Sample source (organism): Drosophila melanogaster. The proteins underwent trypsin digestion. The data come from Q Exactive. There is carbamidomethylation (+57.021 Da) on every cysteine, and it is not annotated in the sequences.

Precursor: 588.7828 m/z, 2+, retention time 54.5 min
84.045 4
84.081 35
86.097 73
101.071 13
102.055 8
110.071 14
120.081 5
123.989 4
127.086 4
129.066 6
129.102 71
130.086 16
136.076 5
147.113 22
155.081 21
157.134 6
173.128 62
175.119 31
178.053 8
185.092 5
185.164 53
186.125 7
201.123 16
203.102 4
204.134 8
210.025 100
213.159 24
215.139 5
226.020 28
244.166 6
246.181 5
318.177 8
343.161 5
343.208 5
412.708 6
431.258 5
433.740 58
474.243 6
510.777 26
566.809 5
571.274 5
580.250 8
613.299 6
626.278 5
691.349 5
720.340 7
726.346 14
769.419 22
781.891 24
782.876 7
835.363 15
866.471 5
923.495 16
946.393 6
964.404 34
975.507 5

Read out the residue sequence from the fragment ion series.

In neutral form, the 2+ precursor at m/z 588.7828 has a mass of 1175.551 Da.

The y ladder begins at 19.018 (water plus a proton) and is read from the C-terminus:
y1 147.113: +128.095 = K
y2 204.134: +57.021 = G
y3 318.177: +114.043 = N
y4 431.258: +113.081 = L/I
y6 720.340: +289.082 = a gap that could be C(+57.02) + E
y7 835.363: +115.023 = D
y8 964.404: +129.041 = E
Between the last y ion and the whole peptide (MH+): 212.15 = a gap that could be L/I + V

The steps fix [gap 212.15]ED[gap 289.082]LNGK, where a mass stands for residues that they leave open. L is written for L/I.

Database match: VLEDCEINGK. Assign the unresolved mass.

212.15 Da is VL, whose residues add up to 212.152.
289.082 Da is C[Carbamidomethyl]E, whose residues add up to 289.073.
Its calculated mass is 1175.549 Da, and the precursor gives 1175.551.

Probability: 0.99
Marked peaks: [(84.045, "imm. E-H2O"), (84.081, "imm. K-NH3"), (86.097, "imm. L/I"), (102.055, "imm. E"), (129.102, "y1-H2O"), (130.086, "y1-NH3"), (147.113, "y1"), (185.164, "a2"), (186.125, "y2-H2O"), (204.134, "y2"), (213.159, "b2"), (318.177, "y3"), (431.258, "y4"), (720.340, "y6"), (835.363, "y7"), (946.393, "y8-H2O"), (964.404, "y8")]